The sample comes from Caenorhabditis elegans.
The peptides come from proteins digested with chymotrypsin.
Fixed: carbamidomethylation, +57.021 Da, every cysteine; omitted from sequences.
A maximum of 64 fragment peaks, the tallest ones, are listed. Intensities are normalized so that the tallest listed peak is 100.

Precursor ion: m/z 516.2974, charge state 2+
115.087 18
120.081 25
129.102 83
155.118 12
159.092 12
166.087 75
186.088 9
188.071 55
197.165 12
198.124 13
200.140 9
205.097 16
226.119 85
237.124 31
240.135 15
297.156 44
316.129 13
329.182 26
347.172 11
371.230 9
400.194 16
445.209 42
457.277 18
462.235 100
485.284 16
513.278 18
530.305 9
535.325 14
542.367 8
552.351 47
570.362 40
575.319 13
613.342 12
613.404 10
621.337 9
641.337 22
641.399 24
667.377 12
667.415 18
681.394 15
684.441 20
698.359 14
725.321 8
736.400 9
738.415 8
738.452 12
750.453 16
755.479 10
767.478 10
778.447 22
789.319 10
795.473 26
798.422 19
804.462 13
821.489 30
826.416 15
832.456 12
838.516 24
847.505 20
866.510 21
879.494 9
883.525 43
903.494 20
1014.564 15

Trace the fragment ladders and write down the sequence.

The precursor m/z of 516.2974 at charge 2+ translates to a neutral mass of 1030.580 Da.

y-ion series, C-terminus onward, starting at 19.018 (water plus a proton):
y1 166.087: +147.069 = F
y2 237.124: +71.037 = A
y4 462.235: +225.111 = tentatively P + Q, order unknown
y5 575.319: +113.084 = L/I
y7 832.456: +257.137 = tentatively E + K, or R + T, order unknown
y8 903.494: +71.038 = A
What is left from the last y ion to MH+: 128.09 = K

b ions in order from the N-terminus, measured from a proton (1.007):
b2 200.140: +199.133 = tentatively A + K, order unknown
b3 329.182: +129.042 = E
b4 457.277: +128.095 = K
b5 570.362: +113.085 = L/I
b6 667.415: +97.053 = P
b7 795.473: +128.058 = Q
b8 866.510: +71.037 = A
From: last b ion; to: whole peptide (MH+ - H2O); difference: 147.07 = F

The assignment is KAEKLPQAF, and calculation gives its mass as 1030.581 Da. The ladders do not distinguish L from I.

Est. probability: 99%
Interpreted peaks: [(120.08, "immonium F"), (166.09, "y1"), (200.14, "b2"), (237.12, "y2"), (297.16, "int(PQA)"), (329.18, "b3"), (347.17, "y3-H2O"), (371.23, "int(EKL)"), (445.21, "y4-NH3"), (457.28, "b4"), (462.24, "y4"), (542.37, "a5"), (552.35, "b5-H2O"), (570.36, "b5"), (575.32, "y5"), (667.42, "b6"), (767.48, "a7"), (778.45, "b7-NH3"), (795.47, "b7"), (832.46, "y7"), (838.52, "a8"), (866.51, "b8"), (903.49, "y8")]